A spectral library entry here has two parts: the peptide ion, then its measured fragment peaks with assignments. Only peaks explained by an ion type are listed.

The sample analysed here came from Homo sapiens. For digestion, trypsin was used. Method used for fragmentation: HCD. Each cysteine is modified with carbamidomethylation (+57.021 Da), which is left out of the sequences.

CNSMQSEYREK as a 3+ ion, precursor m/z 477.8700
129.103 42 y1-H2O
130.087 26 y1-NH3
133.043 100 a1
136.076 30 Y immonium
147.113 31 y1
184.072 27 int(NS-H2O)
189.088 10 int(SE-CO)
191.085 35 int(SM-CO)
202.083 9 int(NS)
217.083 16 int(SE)
219.080 9 int(SM)
258.055 35 b2-NH3
275.081 38 b2
333.123 9 int(NSM)
344.103 18 b3-H2O
345.088 18 b3-NH3
362.114 39 b3
432.259 16 y3
475.145 18 b4-H2O
493.154 16 b4
579.267 10 y9²⁺
595.319 70 y4
724.363 34 y5
811.397 97 y6
921.442 7 y7-H2O
922.434 24 y7-NH3
939.456 39 y7
How sure: fairly confident

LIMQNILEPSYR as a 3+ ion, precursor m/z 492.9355
136.076 6 Y immonium
158.092 2 y1-NH3
175.119 11 y1
199.181 20 a2
200.139 1 int(NI-CO)
215.139 16 int(LE-CO)
227.175 12 b2
228.134 3 int(NI)
243.108 3 int(QN)
243.133 4 int(LE)
260.106 9 int(MQ)
261.637 21 y4²⁺
321.154 3 y2-NH3
338.182 5 y2
341.219 7 int(NIL)
356.192 3 int(QNI)
358.216 3 b3
374.150 12 int(MQN)
425.216 11 y3
486.277 5 b4
504.254 4 y4-H2O
505.243 7 y4-NH3
522.267 100 y4
572.323 3 a5
583.290 7 b5-NH3
600.316 21 b5
633.299 13 y5-H2O
651.310 33 y5
696.375 7 b6-NH3
713.401 14 b6
746.382 1 y6-H2O
764.391 29 y6
991.523 4 y8
How sure: confident

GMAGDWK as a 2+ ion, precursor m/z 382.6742
104.053 6 M immonium
129.066 2 int(AG)
129.102 11 y1-H2O
130.086 8 y1-NH3
147.113 17 y1
159.092 40 W immonium
161.074 79 a2
189.069 36 b2
244.093 9 int(AGD)
260.106 2 b3
274.119 4 int(DW-CO)
302.113 2 int(DW)
315.182 3 y2-H2O
316.165 8 y2-NH3
333.192 63 y2
430.170 5 int(AGDW)
505.241 23 y4
558.267 3 y5-H2O
576.278 100 y5
How sure: confident

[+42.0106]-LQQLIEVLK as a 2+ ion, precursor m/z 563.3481
101.072 7 Q immonium
102.056 4 E immonium
128.107 100 a1
129.102 20 y1-H2O
130.086 14 y1-NH3
147.113 20 y1
199.181 6 int(LI-CO)
201.124 11 int(EV-CO)
214.155 4 int(QL-CO)
215.140 4 int(IE-CO)
225.124 10 int(IE-H2O)
227.176 8 int(LI)
229.118 5 int(EV)
242.150 7 int(QL)
242.186 3 y2-H2O
243.134 16 int(IE)
256.166 4 a2
260.197 17 y2
266.149 12 b2-H2O
284.161 17 b2
338.207 7 int(LIE-H2O)
342.202 11 int(IEV)
355.235 5 int(QLI)
356.217 11 int(LIE)
359.265 13 y3
412.219 6 b3
455.286 7 int(LIEV)
476.796 4 y8-H2O²⁺
484.278 7 int(QLIE)
488.308 15 y4
601.393 12 y5
714.477 10 y6
825.511 9 y7-NH3
842.536 9 y7
953.568 5 y8-NH3
How sure: confident

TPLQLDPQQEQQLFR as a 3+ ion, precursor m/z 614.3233
171.113 3 a2
175.119 15 y1
199.107 4 b2
226.118 27 int(PQ)
230.114 3 int(QE-CO)
240.098 9 int(QE-H2O)
242.150 6 int(LQ)
257.124 3 int(QQ)
258.108 5 int(QE)
294.180 3 b3-H2O
305.160 4 y2-NH3
312.191 5 b3
322.187 24 y2
339.202 8 int(PLQ)
354.176 6 int(PQQ)
357.177 5 int(QLD)
368.156 5 int(QQE-H2O)
386.167 3 int(QQE)
435.271 19 y3
440.251 18 b4
452.286 4 int(PLQL)
465.743 8 y7-H2O²⁺
470.261 3 int(LQLD)
483.221 3 int(PQQE)
525.338 3 a5
535.323 4 b5-H2O
546.306 6 y4-NH3
553.334 15 b5
563.330 28 y4
567.314 9 int(PLQLD)
578.791 6 y9-NH3²⁺
587.303 7 y9²⁺
650.351 7 b6-H2O
668.361 100 b6
674.362 12 y5-NH3
691.388 43 y5
802.419 6 y6-H2O
803.407 5 y6-NH3
820.430 44 y6
893.471 15 b8
930.475 5 y7-H2O
931.464 17 y7-NH3
948.490 38 y7
1021.530 3 b9
1059.517 3 y8-NH3
How sure: confident